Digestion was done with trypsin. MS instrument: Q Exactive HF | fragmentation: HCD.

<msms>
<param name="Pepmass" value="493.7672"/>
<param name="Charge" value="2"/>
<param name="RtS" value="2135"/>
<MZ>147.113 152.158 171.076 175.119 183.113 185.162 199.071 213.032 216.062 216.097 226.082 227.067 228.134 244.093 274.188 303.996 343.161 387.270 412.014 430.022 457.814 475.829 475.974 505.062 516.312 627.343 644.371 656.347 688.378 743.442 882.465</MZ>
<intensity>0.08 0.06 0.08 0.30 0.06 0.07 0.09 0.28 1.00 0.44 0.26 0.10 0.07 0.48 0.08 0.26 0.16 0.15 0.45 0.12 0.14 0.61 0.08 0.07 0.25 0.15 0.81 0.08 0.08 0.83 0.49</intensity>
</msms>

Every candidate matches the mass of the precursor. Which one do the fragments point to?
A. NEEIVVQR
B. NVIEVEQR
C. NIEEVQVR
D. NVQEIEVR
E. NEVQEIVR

NEVQEIVR, labeled E.

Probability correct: 99%
Peaks accounted for: 175.119 y1 | 216.097 a2 | 226.082 b2-H2O | 227.067 b2-NH3 | 228.134 internal VQ | 244.093 b2 | 274.188 y2 | 343.161 b3 | 387.270 y3 | 516.312 y4 | 627.343 y5-NH3 | 644.371 y5 | 743.442 y6